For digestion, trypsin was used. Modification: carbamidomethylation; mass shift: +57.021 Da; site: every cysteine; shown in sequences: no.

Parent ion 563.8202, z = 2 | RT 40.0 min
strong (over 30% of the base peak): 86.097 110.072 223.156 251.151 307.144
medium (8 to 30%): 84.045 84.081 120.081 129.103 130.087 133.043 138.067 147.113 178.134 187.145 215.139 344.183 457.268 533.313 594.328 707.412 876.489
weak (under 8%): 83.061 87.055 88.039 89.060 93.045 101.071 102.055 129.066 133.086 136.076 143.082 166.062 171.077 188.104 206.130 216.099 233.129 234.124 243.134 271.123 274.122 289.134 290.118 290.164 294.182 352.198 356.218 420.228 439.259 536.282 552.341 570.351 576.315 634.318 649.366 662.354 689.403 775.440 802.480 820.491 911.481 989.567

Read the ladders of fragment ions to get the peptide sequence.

A precursor at m/z 563.8202 with charge 2+ means a neutral mass of 1125.626 Da.

In the y series, reading runs from the C-terminus and begins at water plus a proton (19.018):
y1 147.113: +128.095 = K
y2 307.144: +160.031 = C(+57.02)
y3 420.228: +113.084 = L/I
y4 533.313: +113.085 = L/I
y5 662.354: +129.041 = E
y6 775.440: +113.086 = L/I
y7 876.489: +101.049 = T
y8 989.567: +113.078 = L/I
The last y ion falls 137.07 short of MH+, which corresponds to H

From a start of one proton (1.007), the b ions read from the N-terminal end:
b2 251.151: +250.144 = a gap (could be H + L/I, in either order)
b3 352.198: +101.047 = T
b5 594.328: +242.130 = a gap (could be E + L/I, or K + N, in either order)
b6 707.412: +113.084 = L/I
b7 820.491: +113.079 = L/I
From the last b ion up to MH+ less water: 288.13 = a gap (could be C(+57.02) + K, in either order)

The assignment is HLTIELLCK, and calculation gives its mass as 1125.622 Da. The steps do not tell L from I, so the letters chosen there are not shown by the ladders.

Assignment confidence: very strong
What each peak is: 84.045 (imm E-H2O), 84.081 (imm K-NH3), 86.097 (imm L/I), 102.055 (imm E), 110.072 (imm H), 129.103 (y1-H2O), 130.087 (y1-NH3), 133.043 (imm C(cam)), 147.113 (y1), 187.145 (int LT-CO), 215.139 (int LT), 223.156 (a2), 243.134 (int IE), 251.151 (b2), 274.122 (int LC), 289.134 (y2-H2O), 290.118 (y2-NH3), 307.144 (y2), 344.183 (int TIE), 352.198 (b3), 356.218 (int IEL), 420.228 (y3), 457.268 (int LTIE), 533.313 (y4), 576.315 (b5-H2O), 594.328 (b5), 662.354 (y5), 689.403 (b6-H2O), 707.412 (b6), 775.440 (y6), 802.480 (b7-H2O), 820.491 (b7), 876.489 (y7), 989.567 (y8)